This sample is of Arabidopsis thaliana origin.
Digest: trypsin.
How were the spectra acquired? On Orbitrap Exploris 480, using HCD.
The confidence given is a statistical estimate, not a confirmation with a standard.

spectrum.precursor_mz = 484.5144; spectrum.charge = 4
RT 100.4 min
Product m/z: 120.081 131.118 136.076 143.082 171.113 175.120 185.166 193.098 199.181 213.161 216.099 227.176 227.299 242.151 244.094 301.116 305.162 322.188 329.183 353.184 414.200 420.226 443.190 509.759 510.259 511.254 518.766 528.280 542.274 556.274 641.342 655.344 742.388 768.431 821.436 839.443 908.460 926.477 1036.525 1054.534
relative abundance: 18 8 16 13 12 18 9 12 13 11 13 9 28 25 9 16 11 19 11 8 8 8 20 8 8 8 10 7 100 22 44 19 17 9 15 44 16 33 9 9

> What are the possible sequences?
  AADQGLVILQSPTVGYFR, probability 0.99

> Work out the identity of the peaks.
542.274 (y4), 641.342 (y5), 839.443 (y7), 926.477 (y8), 242.151 (int. LQ), 556.274 (b6), 443.190 (b5), 655.344 (b7), 322.188 (y2), 175.120 (y1), 120.081 (Imm-F), 742.388 (y6), 136.076 (Imm-Y), 301.116 (int. DQG), 908.460 (y8-H2O), 821.436 (y7-H2O), 199.181 (int. IL-CO), 216.099 (int. QS), 143.082 (b2), 171.113 (int. GL), 329.183 (int. LQS), 213.161 (int. LV), 305.162 (y2-NH3), 518.766 (y9-H2O++), 244.094 (int. DQ), 227.176 (int. IL), 1036.525 (y9-H2O), 768.431 (b8), 185.166 (int. LV-CO), 1054.534 (y9), 420.226 (y7++), 414.200 (int. DQGL), 528.280 (a6)